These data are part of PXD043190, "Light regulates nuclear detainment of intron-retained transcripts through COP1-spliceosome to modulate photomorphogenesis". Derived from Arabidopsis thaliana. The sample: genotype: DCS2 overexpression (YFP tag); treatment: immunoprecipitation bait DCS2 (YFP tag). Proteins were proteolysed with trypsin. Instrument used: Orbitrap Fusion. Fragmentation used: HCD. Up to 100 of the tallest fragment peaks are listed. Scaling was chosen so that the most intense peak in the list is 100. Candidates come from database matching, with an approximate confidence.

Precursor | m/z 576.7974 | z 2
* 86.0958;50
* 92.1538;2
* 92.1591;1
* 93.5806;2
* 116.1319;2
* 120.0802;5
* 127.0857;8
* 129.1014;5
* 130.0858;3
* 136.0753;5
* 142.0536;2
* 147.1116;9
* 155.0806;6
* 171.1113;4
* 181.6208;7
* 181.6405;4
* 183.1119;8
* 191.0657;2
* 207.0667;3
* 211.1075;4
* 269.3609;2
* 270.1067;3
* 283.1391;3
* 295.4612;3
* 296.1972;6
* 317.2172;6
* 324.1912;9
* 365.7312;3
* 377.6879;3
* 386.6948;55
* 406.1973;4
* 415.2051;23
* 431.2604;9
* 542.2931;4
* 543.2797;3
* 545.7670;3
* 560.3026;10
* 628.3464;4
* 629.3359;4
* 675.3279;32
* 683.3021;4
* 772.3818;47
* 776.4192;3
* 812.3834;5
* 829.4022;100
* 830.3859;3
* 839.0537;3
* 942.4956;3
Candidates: {"[-17.0265]-QVIGPDENGLK": 0.99}
Molecular formula: C50H81N13O18
Calculated mass: 1151.5823 Da
Mass error: -1.7 ppm
Intensity explained: 86%
Observed mass: 1151.580 Da
Order not shown by the fragments: Q1-V2, G9-L10
Peak annotations: imm(L/I) = 86.0958; internal-GP-CO = 127.0857; y1-H2O = 129.1014; y1-NH3 = 130.0858; y1 = 147.1116; internal-GP = 155.0806; internal-IG = 171.1113; a2 = 183.1119; b2 = 211.1075; internal-GPD = 270.1067; a3 = 296.1972; y3 = 317.2172; b3 = 324.1912; y7-H2O++ = 377.6879; y7++ = 386.6948; y8-H2O++ = 406.1973; y8++ = 415.2051; y4 = 431.2604; y5-H2O = 542.2931; y5-NH3 = 543.2797; y5 = 560.3026; y6 = 675.3279; y7 = 772.3818; y8-NH3 = 812.3834; y8 = 829.4022; y9 = 942.4956